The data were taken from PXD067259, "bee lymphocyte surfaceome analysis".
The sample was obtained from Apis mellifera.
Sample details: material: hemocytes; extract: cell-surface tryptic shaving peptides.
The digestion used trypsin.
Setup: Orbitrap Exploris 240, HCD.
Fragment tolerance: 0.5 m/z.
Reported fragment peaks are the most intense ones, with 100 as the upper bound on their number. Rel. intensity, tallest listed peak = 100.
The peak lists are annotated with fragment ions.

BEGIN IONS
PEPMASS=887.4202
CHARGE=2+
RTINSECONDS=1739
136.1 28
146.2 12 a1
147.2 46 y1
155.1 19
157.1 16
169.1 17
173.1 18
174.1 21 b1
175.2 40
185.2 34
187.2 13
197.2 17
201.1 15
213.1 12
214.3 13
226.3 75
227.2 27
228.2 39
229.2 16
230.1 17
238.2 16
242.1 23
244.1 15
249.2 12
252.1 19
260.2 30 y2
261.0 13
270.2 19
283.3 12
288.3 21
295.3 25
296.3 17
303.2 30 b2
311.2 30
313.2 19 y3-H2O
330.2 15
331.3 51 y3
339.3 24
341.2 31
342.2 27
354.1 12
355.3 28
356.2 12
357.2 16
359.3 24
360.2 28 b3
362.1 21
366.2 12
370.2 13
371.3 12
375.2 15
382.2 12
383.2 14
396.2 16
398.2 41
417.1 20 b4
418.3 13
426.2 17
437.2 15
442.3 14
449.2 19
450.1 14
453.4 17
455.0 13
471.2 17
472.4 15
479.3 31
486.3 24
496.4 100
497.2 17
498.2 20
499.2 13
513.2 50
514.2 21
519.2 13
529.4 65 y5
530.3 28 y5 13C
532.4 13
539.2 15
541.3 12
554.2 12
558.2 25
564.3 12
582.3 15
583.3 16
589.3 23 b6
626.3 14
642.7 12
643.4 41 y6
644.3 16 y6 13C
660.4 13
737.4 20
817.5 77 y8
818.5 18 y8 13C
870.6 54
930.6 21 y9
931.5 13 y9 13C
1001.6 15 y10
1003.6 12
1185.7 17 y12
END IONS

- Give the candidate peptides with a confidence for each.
  [+42.0106]-MEGGDGPSAISSNPTAIK
P(correct): 99%
Alternative assignments: none

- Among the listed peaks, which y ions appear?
  y1, y2, y3, y5, y6, y8, y9, y10 and y12.

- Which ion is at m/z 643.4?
  m/z 643.4, ion y6, the last 6 residues (NPTAIK), charge 1+.

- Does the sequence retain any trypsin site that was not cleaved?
  No, none.

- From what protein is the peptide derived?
  Flocculation protein FLO11 isoform X1 (409093, A0A7M7M101), residues 1 to 18.